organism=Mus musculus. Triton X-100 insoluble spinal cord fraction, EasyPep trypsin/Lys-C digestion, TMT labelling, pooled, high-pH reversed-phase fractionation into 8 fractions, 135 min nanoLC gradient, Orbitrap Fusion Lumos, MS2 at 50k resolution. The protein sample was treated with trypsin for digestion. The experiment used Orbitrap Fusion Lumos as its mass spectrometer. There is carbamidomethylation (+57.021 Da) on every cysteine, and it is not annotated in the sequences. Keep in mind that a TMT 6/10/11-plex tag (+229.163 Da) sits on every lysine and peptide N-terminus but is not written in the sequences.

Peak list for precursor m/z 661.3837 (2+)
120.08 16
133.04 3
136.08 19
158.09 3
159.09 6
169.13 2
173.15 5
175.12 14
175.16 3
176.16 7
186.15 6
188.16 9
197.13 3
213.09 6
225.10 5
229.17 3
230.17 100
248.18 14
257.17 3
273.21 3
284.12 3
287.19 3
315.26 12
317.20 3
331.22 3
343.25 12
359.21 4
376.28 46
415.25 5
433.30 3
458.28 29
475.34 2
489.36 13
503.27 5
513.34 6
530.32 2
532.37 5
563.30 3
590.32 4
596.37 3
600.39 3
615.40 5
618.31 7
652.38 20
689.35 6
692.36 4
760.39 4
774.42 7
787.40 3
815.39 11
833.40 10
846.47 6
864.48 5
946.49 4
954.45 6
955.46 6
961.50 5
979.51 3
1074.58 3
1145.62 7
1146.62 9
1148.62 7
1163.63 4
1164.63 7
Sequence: IDNCTLK
How sure: about even
Peak labels:
376.28: y1
489.36: y2
864.48: y5
979.51: y6
343.25: b1
458.28: b2
833.40: b5
946.49: b6
846.47: y5-H2O
961.50: y6-H2O
815.39: b5-H2O
315.26: a1
652.38: parent-H2O 2+
133.04: Imm-C(cam)
230.17: cleaved tag